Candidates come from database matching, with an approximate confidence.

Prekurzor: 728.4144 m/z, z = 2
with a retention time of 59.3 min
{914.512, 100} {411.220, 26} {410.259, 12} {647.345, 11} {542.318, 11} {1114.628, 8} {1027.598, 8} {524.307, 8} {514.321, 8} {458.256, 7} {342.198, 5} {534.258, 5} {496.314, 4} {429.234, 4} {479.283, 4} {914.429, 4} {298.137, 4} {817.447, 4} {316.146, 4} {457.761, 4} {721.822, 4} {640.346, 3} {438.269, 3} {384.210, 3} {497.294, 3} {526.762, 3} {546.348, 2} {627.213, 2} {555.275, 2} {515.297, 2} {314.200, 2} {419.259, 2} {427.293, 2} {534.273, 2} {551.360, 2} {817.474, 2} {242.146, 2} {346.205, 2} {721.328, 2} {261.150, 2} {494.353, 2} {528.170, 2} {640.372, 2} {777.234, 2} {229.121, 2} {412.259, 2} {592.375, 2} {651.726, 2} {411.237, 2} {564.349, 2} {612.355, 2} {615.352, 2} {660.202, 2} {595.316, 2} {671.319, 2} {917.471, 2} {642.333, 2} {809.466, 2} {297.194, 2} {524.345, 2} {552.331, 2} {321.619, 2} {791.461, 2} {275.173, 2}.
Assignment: LDLSLPGLLGMAAGK
Probability correct: 0.99
Alternative assignments: none
Mods: none
Calculated mass: 1454.8167 Da
Intensity explained: 63%
Cleavages seen: 9 of 14
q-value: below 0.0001
Organism: Caulobacter vibrioides
Neutral mass: 1454.814 Da
Ions assigned:
{914.512, 100}[y10] {411.220, 26}[b4-H2O] {410.259, 12}[unassigned] {647.345, 11}[y7] {542.318, 11}[b5] {1114.628, 8}[y12] {1027.598, 8}[y11] {524.307, 8}[b5-H2O] {514.321, 8}[a5] {458.256, 7}[unassigned] {342.198, 5}[b3] {534.258, 5}[unassigned] {496.314, 4}[unassigned] {429.234, 4}[b4] {479.283, 4}[unassigned] {914.429, 4}[unassigned] {298.137, 4}[unassigned] {817.447, 4}[y9] {316.146, 4}[unassigned] {457.761, 4}[y10^2] {721.822, 4}[unassigned] {640.346, 3}[unassigned] {438.269, 3}[internal-PGLLG] {384.210, 3}[unassigned] {497.294, 3}[unassigned] {526.762, 3}[unassigned] {546.348, 2}[unassigned] {627.213, 2}[unassigned] {555.275, 2}[unassigned] {515.297, 2}[unassigned] {314.200, 2}[unassigned] {419.259, 2}[unassigned] {427.293, 2}[unassigned] {534.273, 2}[y6] {551.360, 2}[unassigned] {817.474, 2}[unassigned] {242.146, 2}[unassigned] {346.205, 2}[y4] {721.328, 2}[unassigned] {261.150, 2}[unassigned] {494.353, 2}[unassigned] {528.170, 2}[unassigned] {640.372, 2}[unassigned] {777.234, 2}[unassigned] {229.121, 2}[b2] {412.259, 2}[unassigned] {592.375, 2}[unassigned] {651.726, 2}[unassigned] {411.237, 2}[unassigned] {564.349, 2}[unassigned] {612.355, 2}[unassigned] {615.352, 2}[unassigned] {660.202, 2}[unassigned] {595.316, 2}[unassigned] {671.319, 2}[unassigned] {917.471, 2}[unassigned] {642.333, 2}[unassigned] {809.466, 2}[b8] {297.194, 2}[unassigned] {524.345, 2}[unassigned] {552.331, 2}[unassigned] {321.619, 2}[unassigned] {791.461, 2}[b8-H2O] {275.173, 2}[y3].

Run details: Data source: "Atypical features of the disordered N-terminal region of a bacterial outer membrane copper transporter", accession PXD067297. The sample comes from Caulobacter vibrioides NA1000. Caulobacter vibrioides strains with mutated or truncated PcoB (outer membrane copper transporter) and PcoA were compared by proteomics of periplasmic/outer membrane fractions. The study asks how the PcoB N-terminal domain affects PcoA and PcoB abundance and stability. Sample details: strain: NA1000; medium: PYE. The protease used was trypsin. Acquisition instrument: timsTOF Pro.